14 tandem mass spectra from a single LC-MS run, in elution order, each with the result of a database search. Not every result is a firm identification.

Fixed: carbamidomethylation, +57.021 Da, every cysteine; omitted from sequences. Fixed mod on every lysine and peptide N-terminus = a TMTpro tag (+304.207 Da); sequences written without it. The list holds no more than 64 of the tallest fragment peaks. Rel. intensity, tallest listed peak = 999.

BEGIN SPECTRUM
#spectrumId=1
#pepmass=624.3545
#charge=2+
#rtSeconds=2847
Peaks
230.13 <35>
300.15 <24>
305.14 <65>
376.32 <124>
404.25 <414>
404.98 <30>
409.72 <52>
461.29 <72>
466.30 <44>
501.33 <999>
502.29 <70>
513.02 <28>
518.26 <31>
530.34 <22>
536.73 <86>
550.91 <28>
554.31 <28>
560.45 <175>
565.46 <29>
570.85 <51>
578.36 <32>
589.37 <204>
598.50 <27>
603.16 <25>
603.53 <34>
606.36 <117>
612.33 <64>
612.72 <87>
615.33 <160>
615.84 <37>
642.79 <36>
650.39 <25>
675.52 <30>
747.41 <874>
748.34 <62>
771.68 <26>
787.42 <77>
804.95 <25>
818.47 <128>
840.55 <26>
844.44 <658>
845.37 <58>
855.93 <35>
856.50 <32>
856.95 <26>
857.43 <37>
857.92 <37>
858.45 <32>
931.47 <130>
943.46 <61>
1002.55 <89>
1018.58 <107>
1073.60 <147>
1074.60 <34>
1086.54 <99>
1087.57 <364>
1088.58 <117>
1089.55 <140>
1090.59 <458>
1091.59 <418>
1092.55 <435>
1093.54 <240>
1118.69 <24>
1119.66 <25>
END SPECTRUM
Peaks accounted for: 501.33 is y5, 787.42 is y9, 844.44 is y10 +G, 404.25 is b1 +V, 461.29 is b2 +G, 518.26 is b3 +G, 747.41 is b6 +GGD, 818.47 is b7 +A, 931.47 is b8 +L, 1002.55 is b9 +A, 1073.60 is b10 +A, 376.32 is a1, 615.33 is precursor-H2O 2+, 502.29 is y5 13C, 748.34 is b6 13C, 845.37 is y10 13C, 1074.60 is b10 13C
Top hit: VGGGGDALAAR
Confidence: very strong, 99%
Precursor error: -0.8 ppm
Bond coverage: 8 of 10
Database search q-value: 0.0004

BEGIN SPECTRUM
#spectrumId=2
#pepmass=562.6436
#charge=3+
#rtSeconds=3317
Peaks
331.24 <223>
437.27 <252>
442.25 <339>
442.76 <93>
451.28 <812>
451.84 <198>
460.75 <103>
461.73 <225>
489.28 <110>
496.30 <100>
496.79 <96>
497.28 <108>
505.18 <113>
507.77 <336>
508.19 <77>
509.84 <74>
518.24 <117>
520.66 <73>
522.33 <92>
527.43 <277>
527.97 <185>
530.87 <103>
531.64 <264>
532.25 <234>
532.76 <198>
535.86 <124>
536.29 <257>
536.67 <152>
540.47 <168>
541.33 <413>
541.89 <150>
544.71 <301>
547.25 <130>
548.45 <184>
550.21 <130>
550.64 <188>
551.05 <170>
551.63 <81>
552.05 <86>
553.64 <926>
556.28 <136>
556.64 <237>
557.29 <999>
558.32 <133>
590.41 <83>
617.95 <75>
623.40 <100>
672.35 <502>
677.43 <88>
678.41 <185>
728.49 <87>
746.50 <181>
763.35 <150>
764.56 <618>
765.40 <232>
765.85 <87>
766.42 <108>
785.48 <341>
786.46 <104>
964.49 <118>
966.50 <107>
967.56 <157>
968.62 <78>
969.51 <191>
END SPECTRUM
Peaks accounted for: 331.24 is y3 +VGR, 557.29 is y5 +PE, 672.35 is y6 +D, 785.48 is y7 +L, 461.73 is y8 2+ +H, 489.28 is b2 +AL, 590.41 is b3 +T, 677.43 is b4 +S, 764.56 is b5 +S, 451.28 is b6 2+ +H, 507.77 is b7 2+ +L, 678.41 is b10 2+ +DPE, 746.50 is b5-H2O, 442.25 is b6-H2O 2+ or y4-H2O, 558.32 is y5 13C, 765.40 is b5 13C, 786.46 is y7 13C
Top hit: ALTSSHLDPEVGR
Confidence: very strong, 99%
Precursor error: +1.2 ppm
Bond coverage: 8 of 12
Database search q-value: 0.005

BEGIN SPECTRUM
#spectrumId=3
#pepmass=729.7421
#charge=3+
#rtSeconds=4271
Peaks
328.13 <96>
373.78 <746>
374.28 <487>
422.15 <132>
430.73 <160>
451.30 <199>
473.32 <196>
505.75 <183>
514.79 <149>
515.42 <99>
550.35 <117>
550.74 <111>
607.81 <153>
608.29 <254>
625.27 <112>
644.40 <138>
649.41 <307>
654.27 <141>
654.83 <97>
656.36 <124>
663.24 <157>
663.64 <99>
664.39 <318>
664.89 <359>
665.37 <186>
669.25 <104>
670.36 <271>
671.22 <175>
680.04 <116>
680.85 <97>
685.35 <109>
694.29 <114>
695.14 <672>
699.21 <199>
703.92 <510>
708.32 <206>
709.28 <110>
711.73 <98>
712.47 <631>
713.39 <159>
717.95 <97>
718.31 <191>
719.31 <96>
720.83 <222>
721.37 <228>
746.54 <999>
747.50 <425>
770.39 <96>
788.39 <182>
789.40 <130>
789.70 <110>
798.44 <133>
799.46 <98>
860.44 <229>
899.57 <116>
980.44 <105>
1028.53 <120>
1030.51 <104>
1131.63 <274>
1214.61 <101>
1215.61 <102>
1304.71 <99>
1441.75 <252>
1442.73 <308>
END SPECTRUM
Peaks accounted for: 451.30 is y1 +K, 649.41 is y3 +PT, 746.54 is y4 +P, 373.78 is y4 2+, 860.44 is y5 +N, 430.73 is y5 2+, 695.14 is y10 2+, 685.35 is b4, 798.44 is b5 +L, 899.57 is b6 +T, 1028.53 is b7 +E, 514.79 is b7 2+, 550.35 is b8 2+ +A, 1214.61 is b9 +D, 608.29 is b9 2+, 664.39 is b10 2+ +L, 1441.75 is b11 +N, 721.37 is b11 2+, 505.75 is b7-H2O 2+, 712.47 is b11-H2O 2+, 770.39 is b12 2+ or a5, 747.50 is y4 13C
Top hit: GPPELTEADLNPPTK
Confidence: very strong, 99%
Precursor error: -1.6 ppm
Bond coverage: 10 of 14
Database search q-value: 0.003

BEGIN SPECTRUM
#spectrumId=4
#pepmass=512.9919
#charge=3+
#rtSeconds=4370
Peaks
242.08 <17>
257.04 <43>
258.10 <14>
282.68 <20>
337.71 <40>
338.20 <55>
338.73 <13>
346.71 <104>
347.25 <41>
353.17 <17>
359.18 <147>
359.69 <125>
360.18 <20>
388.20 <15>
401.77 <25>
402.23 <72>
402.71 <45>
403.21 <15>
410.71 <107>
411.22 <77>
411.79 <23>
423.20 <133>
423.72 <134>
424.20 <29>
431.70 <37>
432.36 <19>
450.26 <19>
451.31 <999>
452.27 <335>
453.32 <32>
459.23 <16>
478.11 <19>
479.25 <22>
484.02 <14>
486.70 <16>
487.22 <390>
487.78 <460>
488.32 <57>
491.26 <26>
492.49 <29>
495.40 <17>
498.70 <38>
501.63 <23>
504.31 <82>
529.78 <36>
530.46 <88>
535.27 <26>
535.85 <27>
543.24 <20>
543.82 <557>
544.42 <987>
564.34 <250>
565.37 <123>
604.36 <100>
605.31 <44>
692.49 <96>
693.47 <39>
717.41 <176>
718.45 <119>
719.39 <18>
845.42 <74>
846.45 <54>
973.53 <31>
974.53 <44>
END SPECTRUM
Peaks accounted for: 451.31 is y1 +K, 564.34 is y2 +I, 692.49 is y3 +Q, 346.71 is y3 2+, 410.71 is y4 2+ +Q, 491.26 is b2 +GE, 604.36 is b3 +L, 717.41 is b4 +L, 359.18 is b4 2+, 845.42 is b5 +Q, 423.72 is b5 2+, 973.53 is b6 +Q, 487.78 is b6 2+, 543.82 is b7 2+ +I, 452.27 is y1 13C, 565.37 is y2 13C, 605.31 is b3 13C, 693.47 is y3 13C
Top hit: GELLQQIK
Confidence: very strong, 99%
Precursor error: +0.4 ppm
Bond coverage: 6 of 7
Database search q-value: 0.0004

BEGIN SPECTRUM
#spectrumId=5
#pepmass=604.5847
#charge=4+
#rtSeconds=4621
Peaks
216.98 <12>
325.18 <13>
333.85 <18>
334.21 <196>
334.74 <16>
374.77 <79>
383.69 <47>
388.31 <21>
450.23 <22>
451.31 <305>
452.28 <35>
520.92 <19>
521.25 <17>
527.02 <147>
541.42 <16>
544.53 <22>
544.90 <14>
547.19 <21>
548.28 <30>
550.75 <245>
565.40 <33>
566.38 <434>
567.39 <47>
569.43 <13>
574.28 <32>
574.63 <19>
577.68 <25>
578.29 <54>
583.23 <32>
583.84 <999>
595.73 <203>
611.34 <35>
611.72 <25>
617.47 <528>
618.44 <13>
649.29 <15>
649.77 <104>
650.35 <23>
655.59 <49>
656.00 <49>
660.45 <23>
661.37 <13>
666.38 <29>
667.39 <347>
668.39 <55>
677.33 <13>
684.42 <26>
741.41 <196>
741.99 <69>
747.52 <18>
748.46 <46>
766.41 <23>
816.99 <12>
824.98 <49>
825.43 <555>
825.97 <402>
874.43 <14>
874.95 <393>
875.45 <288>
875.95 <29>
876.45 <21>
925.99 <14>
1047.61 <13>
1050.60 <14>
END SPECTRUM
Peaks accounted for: 451.31 is y1 +K, 566.38 is y2 +D, 667.39 is y3 +T, 334.21 is y3 2+, 766.41 is y4 +V, 383.69 is y4 2+, 565.40 is b2 +LF, 578.29 is b7 2+, 741.41 is b11 2+, 825.43 is b13 2+ +PA, 874.95 is b14 2+ +V, 650.35 is y3-NH3, 748.46 is y4-H2O, 452.28 is y1 13C, 567.39 is y2 13C, 668.39 is y3 13C
Top hit: LFFGTERPDGGPAVTDK
Confidence: very strong, 99%
Precursor error: +0.2 ppm
Bond coverage: 7 of 16
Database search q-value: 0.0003

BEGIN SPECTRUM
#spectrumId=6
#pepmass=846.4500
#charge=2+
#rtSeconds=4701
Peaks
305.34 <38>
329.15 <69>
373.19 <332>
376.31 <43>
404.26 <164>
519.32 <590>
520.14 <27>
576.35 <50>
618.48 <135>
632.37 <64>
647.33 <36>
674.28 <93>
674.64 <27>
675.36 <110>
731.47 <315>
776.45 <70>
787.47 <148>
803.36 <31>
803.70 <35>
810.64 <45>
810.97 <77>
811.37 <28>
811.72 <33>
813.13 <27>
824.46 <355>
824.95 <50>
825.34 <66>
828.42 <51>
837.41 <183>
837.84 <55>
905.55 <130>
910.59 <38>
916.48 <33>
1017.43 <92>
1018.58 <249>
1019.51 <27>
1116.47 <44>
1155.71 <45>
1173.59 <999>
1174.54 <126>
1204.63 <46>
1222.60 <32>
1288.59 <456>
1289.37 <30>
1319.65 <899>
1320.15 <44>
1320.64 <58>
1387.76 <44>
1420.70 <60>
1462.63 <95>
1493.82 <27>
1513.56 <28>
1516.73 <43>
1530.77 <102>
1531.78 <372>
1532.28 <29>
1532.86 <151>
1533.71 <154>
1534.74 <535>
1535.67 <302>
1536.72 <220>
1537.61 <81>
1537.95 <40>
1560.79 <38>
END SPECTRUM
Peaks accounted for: 373.19 is y3 +TPR, 674.28 is y5 +WD, 787.47 is y6 +I, 916.48 is y7 +E, 1017.43 is y8 +T, 1116.47 is y9 +V, 1173.59 is y10 +G, 1288.59 is y11 +D, 404.26 is b1 +V, 519.32 is b2 +D, 576.35 is b3 +G, 675.36 is b4 +V, 776.45 is b5 +T, 905.55 is b6 +E, 1018.58 is b7 +I, 1204.63 is b8 +W, 1319.65 is b9 +D, 1420.70 is b10 +T, 1155.71 is y10-H2O, 376.31 is a1, 647.33 is a4, 837.41 is precursor-H2O 2+, 520.14 is b2 13C, 1019.51 is b7 13C, 1174.54 is y10 13C
Top hit: VDGVTEIWDTPR
Confidence: very strong, 99%
Precursor error: +0.2 ppm
Bond coverage: 10 of 11
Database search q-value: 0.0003

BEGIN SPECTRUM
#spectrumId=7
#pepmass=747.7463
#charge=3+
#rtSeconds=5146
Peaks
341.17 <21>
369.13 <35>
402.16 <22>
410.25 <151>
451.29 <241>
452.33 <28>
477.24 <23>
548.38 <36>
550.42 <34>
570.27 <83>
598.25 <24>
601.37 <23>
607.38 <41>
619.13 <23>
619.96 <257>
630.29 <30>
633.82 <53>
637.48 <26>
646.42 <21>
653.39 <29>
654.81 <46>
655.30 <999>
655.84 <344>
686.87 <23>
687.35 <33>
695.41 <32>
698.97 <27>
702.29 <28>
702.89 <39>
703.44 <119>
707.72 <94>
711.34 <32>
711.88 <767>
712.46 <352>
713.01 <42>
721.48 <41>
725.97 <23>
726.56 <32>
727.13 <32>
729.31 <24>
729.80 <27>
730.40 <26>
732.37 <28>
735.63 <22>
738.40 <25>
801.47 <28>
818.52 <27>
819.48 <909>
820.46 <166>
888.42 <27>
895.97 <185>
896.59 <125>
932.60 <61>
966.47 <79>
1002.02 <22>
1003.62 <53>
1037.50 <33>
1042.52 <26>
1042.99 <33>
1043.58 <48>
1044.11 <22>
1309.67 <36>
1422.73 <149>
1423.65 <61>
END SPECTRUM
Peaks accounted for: 451.29 is y1 +K, 550.42 is y2 +V, 607.38 is y3 +G, 819.48 is y5 +PD, 410.25 is y5 2+, 932.60 is y6 +L, 1003.62 is y7 +A, 570.27 is b8 2+, 619.96 is b9 2+ +V, 1309.67 is b10 +A, 655.30 is b10 2+, 1422.73 is b11 +L, 711.88 is b11 2+, 895.97 is b15 2+, 801.47 is y5-H2O, 702.89 is b11-H2O 2+, 452.33 is y1 13C, 820.46 is y5 13C, 1423.65 is b11 13C
Top hit: SGDEVFAEVALPDGVK
Confidence: strong, 90%
Precursor error: -0.7 ppm
Bond coverage: 7 of 15
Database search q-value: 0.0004

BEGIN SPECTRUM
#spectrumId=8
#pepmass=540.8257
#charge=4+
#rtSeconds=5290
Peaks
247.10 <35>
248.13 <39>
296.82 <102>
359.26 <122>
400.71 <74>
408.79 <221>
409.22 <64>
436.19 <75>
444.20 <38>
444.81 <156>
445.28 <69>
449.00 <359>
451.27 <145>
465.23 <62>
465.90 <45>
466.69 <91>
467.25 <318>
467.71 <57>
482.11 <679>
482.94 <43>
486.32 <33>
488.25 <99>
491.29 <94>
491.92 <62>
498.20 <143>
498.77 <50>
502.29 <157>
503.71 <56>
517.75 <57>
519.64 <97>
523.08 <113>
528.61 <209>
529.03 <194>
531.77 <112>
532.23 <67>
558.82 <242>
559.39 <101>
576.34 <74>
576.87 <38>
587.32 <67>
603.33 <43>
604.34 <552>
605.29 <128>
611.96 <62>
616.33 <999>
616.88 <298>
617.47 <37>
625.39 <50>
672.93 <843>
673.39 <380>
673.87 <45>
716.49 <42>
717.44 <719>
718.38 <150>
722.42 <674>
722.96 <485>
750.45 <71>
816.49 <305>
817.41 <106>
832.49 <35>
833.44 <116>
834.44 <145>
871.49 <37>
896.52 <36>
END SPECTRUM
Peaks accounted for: 498.20 is y4, 444.81 is y7 2+ +RPH, 502.29 is y8 2+ +D, 558.82 is y9 2+ +L, 616.33 is y10 2+ +D, 672.93 is y11 2+ +L, 449.00 is y11 3+, 722.42 is y12 2+ +V, 482.11 is y12 3+, 491.29 is b2 +AD, 604.34 is b3 +L, 717.44 is b4 +I, 816.49 is b5 +V, 871.49 is y7-NH3, 576.34 is a3, 605.29 is b3 13C, 718.38 is b4 13C, 817.41 is b5 13C
Top hit: ADLIVLDLDRPHLLPR
Confidence: very strong, 99%
Precursor error: -0.7 ppm
Bond coverage: 9 of 15
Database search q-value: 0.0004

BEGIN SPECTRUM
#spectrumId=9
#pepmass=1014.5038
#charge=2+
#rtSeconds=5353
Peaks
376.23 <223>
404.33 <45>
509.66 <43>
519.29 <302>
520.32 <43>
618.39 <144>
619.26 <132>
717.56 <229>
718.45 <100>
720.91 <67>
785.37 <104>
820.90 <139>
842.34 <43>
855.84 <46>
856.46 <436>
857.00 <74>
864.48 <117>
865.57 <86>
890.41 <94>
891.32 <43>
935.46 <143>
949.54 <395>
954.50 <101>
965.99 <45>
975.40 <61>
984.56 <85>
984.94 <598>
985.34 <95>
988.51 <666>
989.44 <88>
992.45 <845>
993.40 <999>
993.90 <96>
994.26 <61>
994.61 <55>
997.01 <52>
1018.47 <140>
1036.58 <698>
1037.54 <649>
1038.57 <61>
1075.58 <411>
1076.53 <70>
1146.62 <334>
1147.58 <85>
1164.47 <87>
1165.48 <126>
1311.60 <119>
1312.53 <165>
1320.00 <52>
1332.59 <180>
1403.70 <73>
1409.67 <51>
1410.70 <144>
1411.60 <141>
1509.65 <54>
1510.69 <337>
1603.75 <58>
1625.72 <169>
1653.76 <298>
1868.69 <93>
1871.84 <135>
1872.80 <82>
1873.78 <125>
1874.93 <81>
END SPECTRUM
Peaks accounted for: 376.23 is y4, 619.26 is y7 +AGD, 992.45 is y10 +PFE, 1164.47 is y12 +GD, 1311.60 is y13 +F, 1410.70 is y14 +V, 1509.65 is y15 +V, 404.33 is b1 +V, 519.29 is b2 +D, 618.39 is b3 +V, 717.56 is b4 +V, 864.48 is b5 +F, 1036.58 is b7 +GD, 1409.67 is b10 +PFE, 975.40 is y10-NH3, 1018.47 is b7-H2O, 520.32 is b2 13C, 718.45 is b4 13C, 1411.60 is y14 13C
Top hit: VDVVFGDPFEAGDGSGR
Confidence: very strong, 99%
Precursor error: +0.5 ppm
Bond coverage: 8 of 16
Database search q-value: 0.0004

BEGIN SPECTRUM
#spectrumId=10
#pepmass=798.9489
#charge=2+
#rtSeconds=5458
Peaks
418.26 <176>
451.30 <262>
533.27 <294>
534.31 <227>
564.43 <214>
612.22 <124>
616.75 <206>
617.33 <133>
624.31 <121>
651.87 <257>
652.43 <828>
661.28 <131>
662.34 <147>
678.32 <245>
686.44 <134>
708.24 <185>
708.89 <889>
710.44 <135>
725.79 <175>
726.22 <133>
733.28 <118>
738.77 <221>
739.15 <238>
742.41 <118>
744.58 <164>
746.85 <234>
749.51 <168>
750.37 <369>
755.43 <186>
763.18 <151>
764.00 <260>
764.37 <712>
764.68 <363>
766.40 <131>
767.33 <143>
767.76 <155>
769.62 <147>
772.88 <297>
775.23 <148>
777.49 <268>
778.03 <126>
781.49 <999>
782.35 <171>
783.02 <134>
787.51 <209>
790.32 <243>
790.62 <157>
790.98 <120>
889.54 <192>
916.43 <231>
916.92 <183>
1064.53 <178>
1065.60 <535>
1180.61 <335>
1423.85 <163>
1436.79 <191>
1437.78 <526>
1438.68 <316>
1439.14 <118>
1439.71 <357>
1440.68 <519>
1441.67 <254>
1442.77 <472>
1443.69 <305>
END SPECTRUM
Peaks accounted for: 1064.53 is y9, 418.26 is b1 +L, 533.27 is b2 +D, 662.34 is b3 +E, 775.23 is b4 +L
Top hit: LDELLFQSATR
Confidence: weak, 55%
Not ruled out: something else (weak, 45%)

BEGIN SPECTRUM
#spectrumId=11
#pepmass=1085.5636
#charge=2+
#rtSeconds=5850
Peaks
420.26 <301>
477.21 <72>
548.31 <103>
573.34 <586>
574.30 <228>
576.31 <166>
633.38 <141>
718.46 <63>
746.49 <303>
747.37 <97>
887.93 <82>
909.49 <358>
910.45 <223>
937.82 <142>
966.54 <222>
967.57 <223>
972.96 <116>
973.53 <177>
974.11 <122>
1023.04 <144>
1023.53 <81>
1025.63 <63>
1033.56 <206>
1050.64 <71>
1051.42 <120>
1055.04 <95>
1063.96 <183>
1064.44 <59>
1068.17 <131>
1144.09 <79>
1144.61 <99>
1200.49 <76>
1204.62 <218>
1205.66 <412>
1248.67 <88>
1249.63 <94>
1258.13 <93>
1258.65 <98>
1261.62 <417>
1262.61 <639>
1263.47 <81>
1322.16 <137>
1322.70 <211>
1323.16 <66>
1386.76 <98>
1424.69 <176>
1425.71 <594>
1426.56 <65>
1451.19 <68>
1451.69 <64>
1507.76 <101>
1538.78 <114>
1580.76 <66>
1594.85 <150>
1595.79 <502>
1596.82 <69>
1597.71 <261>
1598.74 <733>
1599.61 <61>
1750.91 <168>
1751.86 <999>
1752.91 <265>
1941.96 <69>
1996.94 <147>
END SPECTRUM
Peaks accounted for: 573.34 is y4, 1050.64 is y9, 1204.62 is y11 +PG, 1261.62 is y12 +G, 1424.69 is y13 +Y, 1594.85 is y15 +GL, 1750.91 is y17 +GV, 420.26 is b1 +D, 477.21 is b2 +G, 576.31 is b3 +V, 633.38 is b4 +G, 746.49 is b5 +L, 909.49 is b6 +Y, 966.54 is b7 +G, 1248.67 is b11, 1597.71 is b14 +SFD, 1033.56 is y9-NH3, 1580.76 is b14-NH3, 548.31 is a3, 718.46 is a5, 574.30 is y4 13C, 747.37 is b5 13C, 910.45 is b6 13C
Top hit: DGVGLYGPGGASFDWLVR
Confidence: very strong, 99%
Precursor error: -2.4 ppm
Bond coverage: 10 of 17
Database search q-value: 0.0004

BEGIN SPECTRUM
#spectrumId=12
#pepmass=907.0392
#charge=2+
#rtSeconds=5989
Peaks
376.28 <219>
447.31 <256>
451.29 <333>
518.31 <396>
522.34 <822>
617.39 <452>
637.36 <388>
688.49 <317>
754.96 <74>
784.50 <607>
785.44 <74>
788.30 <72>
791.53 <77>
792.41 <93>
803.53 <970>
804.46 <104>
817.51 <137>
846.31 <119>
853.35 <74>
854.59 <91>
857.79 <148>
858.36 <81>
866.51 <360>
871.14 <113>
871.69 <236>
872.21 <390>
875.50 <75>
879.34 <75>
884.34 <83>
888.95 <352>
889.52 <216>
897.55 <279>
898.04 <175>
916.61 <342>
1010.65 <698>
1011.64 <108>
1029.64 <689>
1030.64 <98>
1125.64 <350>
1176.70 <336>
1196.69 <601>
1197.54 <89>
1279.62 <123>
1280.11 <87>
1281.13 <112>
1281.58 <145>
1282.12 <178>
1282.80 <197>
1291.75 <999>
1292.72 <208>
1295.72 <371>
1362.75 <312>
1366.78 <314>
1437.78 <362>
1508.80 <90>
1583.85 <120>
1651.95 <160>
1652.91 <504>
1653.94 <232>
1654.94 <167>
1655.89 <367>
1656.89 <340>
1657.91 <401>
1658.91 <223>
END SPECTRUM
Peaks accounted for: 451.29 is y1 +K, 522.34 is y2 +A, 637.36 is y3 +D, 784.50 is y4 +F, 897.55 is y5 +L, 1010.65 is y6 +L, 1125.64 is y7 +D, 1196.69 is y8 +A, 1295.72 is y9 +V, 1366.78 is y10 +A, 1437.78 is y11 +A, 376.28 is b1 +A, 447.31 is b2 +A, 518.31 is b3 +A, 617.39 is b4 +V, 688.49 is b5 +A, 803.53 is b6 +D, 916.61 is b7 +L, 1029.64 is b8 +L, 1176.70 is b9 +F, 1291.75 is b10 +D, 1362.75 is b11 +A, 898.04 is precursor-H2O 2+, 804.46 is b6 13C, 1030.64 is b8 13C, 1197.54 is y8 13C, 1292.72 is b10 13C
Top hit: AAAVADLLFDAK
Confidence: very strong, 99%
Precursor error: -0.2 ppm
Bond coverage: 11 of 11
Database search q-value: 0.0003

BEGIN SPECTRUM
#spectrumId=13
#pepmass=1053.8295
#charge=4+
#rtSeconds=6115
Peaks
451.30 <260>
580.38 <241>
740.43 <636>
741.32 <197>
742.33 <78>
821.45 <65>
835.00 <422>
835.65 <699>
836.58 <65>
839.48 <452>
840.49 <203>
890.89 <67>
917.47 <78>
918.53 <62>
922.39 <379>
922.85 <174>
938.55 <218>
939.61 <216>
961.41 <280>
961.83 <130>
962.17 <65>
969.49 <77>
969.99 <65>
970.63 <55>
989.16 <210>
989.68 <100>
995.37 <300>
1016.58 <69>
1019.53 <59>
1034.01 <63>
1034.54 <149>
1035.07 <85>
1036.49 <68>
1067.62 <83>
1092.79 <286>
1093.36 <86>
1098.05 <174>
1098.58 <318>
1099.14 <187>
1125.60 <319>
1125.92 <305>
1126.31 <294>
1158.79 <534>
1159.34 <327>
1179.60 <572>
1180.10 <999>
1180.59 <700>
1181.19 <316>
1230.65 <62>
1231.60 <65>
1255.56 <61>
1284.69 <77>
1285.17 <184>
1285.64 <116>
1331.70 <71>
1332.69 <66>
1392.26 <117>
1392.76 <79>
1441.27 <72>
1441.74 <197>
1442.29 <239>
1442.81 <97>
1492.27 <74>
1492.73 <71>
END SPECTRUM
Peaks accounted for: 451.30 is y1 +K, 580.38 is y2 +E, 740.43 is y3 +C, 839.48 is y4 +V, 938.55 is y5 +V, 1067.62 is y6 +E, 1230.65 is y7 +Y, 1331.70 is y8 +T, 835.00 is b9 2+, 969.49 is b12 2+ +PTA, 1034.54 is b13 2+ +E, 1098.58 is b15 2+ +GA, 1180.10 is b16 2+ +Y, 1285.17 is b18 2+ +PI, 1392.26 is b20 2+ +TL, 1441.74 is b21 2+ +V, 821.45 is y4-H2O, 741.32 is y3 13C, 840.49 is y4 13C, 1332.69 is y8 13C
Top hit: DLALELNYKPTAEGAYPITLVTYEVVCEK
Confidence: very strong, 99%
Precursor error: -0.2 ppm
Bond coverage: 15 of 28
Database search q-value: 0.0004

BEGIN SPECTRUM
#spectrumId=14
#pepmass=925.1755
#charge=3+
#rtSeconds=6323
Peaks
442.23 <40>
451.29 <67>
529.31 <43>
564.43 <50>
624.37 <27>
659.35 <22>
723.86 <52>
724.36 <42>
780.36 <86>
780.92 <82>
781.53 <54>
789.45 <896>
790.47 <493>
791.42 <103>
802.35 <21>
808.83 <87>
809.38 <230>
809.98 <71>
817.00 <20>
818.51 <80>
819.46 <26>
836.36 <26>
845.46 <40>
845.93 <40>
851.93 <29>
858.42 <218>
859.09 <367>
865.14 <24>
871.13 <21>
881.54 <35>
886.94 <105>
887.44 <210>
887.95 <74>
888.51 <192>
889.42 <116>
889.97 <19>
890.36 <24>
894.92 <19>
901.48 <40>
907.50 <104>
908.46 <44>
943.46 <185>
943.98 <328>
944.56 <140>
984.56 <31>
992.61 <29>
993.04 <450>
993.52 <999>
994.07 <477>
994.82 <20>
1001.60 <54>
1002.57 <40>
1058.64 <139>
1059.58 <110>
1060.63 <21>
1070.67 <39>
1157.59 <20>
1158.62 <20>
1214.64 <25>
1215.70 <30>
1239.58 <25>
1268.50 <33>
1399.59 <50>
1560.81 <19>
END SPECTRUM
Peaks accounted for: 442.23 is y4, 529.31 is y5 +S, 789.45 is y7 +PY, 1001.60 is y9 +LV, 1058.64 is y10 +G, 1214.64 is y12 +GV, 818.51 is b5, 780.36 is b12 2+, 809.38 is b13 2+ +G, 858.42 is b14 2+ +V, 887.44 is b15 2+ +G, 943.98 is b16 2+ +L, 993.52 is b17 2+ +V, 901.48 is b6-H2O, 790.47 is y7 13C, 819.46 is b5 13C, 1002.57 is y9 13C, 1059.58 is y10 13C
Top hit: DVEAVTPVMAELGVGLVPYSPLGR
Confidence: strong, 90%
Precursor error: -0.4 ppm
Bond coverage: 9 of 23
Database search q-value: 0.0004

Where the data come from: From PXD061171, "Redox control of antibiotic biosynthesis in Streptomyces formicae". Sample organism: Streptomyces formicae. The peptides result from digestion with trypsin. Instrument and fragmentation method: Orbitrap Eclipse, CID. Expect fragment mass errors of up to 0.5 m/z.